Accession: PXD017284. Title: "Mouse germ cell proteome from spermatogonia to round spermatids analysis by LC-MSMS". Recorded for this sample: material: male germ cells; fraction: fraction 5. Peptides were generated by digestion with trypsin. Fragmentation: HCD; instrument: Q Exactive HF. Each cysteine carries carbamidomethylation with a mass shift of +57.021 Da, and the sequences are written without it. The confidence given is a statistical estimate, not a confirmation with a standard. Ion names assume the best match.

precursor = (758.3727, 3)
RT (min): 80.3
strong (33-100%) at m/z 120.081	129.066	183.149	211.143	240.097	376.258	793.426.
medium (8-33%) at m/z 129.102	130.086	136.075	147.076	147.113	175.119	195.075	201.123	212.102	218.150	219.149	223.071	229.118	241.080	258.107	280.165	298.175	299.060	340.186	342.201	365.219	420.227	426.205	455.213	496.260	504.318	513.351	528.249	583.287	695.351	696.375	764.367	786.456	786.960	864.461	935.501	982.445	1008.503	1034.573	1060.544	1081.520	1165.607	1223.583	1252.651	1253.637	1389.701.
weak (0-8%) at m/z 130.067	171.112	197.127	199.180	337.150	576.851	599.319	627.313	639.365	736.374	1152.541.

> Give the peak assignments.
120.081 is Imm-F, 129.102 is y(1)-H2O, 130.086 is y(1)-NH3, 147.113 is y(1), 201.123 is y(2)-NH3, 218.150 is y(2), 240.097 is b(2)-H2O, 241.080 is b(2)-NH3, 258.107 is b(2), 280.165 is internal PLS-H2O, 298.175 is internal PLS, 337.150 is b(3)-H2O, 340.186 is internal PLE, 365.219 is y(3), 496.260 is y(4), 528.249 is internal PLEMG, 583.287 is y(5), 627.313 is internal PLEMGV, 695.351 is y(13)^2+, 696.375 is y(6), 736.374 is y(14)-NH3^2+, 793.426 is y(7), 864.461 is y(8), 935.501 is y(9), 1008.503 is y(19)^2+, 1034.573 is y(10), 1165.607 is y(11), 1252.651 is y(12), 1389.701 is y(13)

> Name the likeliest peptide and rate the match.
EQPLEMGVHSMVAAPLSMFAK - near certain

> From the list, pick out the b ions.
b2.

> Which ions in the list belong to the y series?
y1, y2, y3, y4, y5, y6, y7, y8, y9, y10, y11, y12, y13 and y19.